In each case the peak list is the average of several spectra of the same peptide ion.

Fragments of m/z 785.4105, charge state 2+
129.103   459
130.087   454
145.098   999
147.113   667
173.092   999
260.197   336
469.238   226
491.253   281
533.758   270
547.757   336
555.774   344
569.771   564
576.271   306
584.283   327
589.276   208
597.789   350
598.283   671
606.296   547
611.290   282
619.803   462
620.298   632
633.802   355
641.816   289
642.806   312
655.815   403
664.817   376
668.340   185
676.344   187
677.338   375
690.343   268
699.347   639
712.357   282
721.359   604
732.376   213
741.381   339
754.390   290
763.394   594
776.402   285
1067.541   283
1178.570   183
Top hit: TAIESALTALETALK with a potassium ion in place of a proton (+37.956 Da) (unlocalised) (prob. 90%)
From protein: Chaperone protein DnaK (dnaK, P0A6Y8) | Residues: 563-577 | Organism: Escherichia coli
Annotated peaks:
  173.092 b_2
  145.098 a_2
  147.113 y_1
  129.103 y_1-H2O
  130.087 y_1-NH3
  260.197 y_2
  776.402 p-H2O^2

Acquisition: Sample source (organism): Escherichia coli. Fragmented using HCD.